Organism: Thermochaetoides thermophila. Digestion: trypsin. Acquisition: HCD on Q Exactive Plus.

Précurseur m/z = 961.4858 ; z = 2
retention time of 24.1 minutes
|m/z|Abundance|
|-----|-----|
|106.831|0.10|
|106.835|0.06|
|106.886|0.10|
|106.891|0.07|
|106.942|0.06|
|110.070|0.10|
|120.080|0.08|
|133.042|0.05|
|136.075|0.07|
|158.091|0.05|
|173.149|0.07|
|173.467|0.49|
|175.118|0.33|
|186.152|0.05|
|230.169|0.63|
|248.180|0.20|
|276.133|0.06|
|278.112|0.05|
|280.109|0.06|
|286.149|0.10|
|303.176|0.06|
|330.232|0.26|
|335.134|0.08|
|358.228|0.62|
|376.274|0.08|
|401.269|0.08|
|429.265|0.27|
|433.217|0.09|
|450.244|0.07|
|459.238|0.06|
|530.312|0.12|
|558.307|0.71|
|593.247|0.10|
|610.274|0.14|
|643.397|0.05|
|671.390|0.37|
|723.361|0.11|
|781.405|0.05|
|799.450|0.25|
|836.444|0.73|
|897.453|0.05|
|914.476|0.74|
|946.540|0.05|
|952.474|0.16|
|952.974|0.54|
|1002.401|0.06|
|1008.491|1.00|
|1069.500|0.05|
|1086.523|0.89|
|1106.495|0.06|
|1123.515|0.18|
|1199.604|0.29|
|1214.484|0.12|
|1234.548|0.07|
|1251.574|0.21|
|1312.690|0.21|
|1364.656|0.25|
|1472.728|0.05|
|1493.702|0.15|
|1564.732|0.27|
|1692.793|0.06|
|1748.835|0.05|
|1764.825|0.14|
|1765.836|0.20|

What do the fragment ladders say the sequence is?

Precursor m/z 961.4858 at 2+ works out to 1920.957 Da neutral mass.

The y ladder begins at 19.018 (water plus a proton) and is read from the C-terminus:
y1 175.118: +156.100 = R
y2 303.176: +128.058 = Q
y3 450.244: +147.068 = F
y4 610.274: +160.030 = C(+57.02)
y5 723.361: +113.087 = L/I
y6 836.444: +113.083 = L/I
y8 1008.491: +172.047 = a gap (could be D + G, in either order)
y9 1123.515: +115.024 = D
y10 1251.574: +128.059 = Q
y11 1364.656: +113.082 = L/I
y12 1493.702: +129.046 = E
y13 1564.732: +71.030 = A
From the last y ion up to MH+: 357.23 = Q with the terminal +229.16

b series, N-terminal end first, starting from the mass of a proton (1.007):
b1 358.228: +357.221 = Q with the terminal +229.16
b2 429.265: +71.037 = A
b3 558.307: +129.042 = E
b4 671.390: +113.083 = L/I
b5 799.450: +128.060 = Q
b6 914.476: +115.026 = D
b8 1086.523: +172.047 = a gap (could be D + G, in either order)
b9 1199.604: +113.081 = L/I
b10 1312.690: +113.086 = L/I
b11 1472.728: +160.038 = C(+57.02)
Spacing between the final b ion and MH+ minus water: 431.23 = a gap of unknown composition

Together the steps give (+229.16)-QAELQD<gap 172.047>LLC(+57.02)FQR, with each open stretch written as its mass. Any L could be I.

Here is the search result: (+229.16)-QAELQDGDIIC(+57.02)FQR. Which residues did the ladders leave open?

172.047 Da is GD, whose residues add up to 172.048.
Calculated mass 1920.957 Da; observed 1920.957 Da.

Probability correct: 99%
What each peak is: 1008.491 -> y8, 1086.523 -> b8, 914.476 -> b6, 836.444 -> y6, 558.307 -> b3, 230.169 -> intact tag, 358.228 -> b1, 952.974 -> prec-NH3^2+, 671.390 -> b4, 175.118 -> y1, 1199.604 -> b9, 429.265 -> b2, 1564.732 -> y13, 330.232 -> a1, 1364.656 -> y11, 799.450 -> b5, 1312.690 -> b10, 1251.574 -> y10, 1123.515 -> y9, 952.474 -> prec-H2O^2+, 1493.702 -> y12, 610.274 -> y4, 530.312 -> a3, 723.361 -> y5, 593.247 -> y4-NH3, 286.149 -> y2-NH3, 433.217 -> y3-NH3, 120.080 -> F immonium, 401.269 -> a2, 1234.548 -> y10-NH3, 450.244 -> y3, 1106.495 -> y9-NH3, 276.133 -> internal-FQ, 303.176 -> y2, 158.091 -> y1-NH3, 643.397 -> a4, 1069.500 -> b8-NH3, 897.453 -> b6-NH3, 133.042 -> C(cam) immonium, 1472.728 -> b11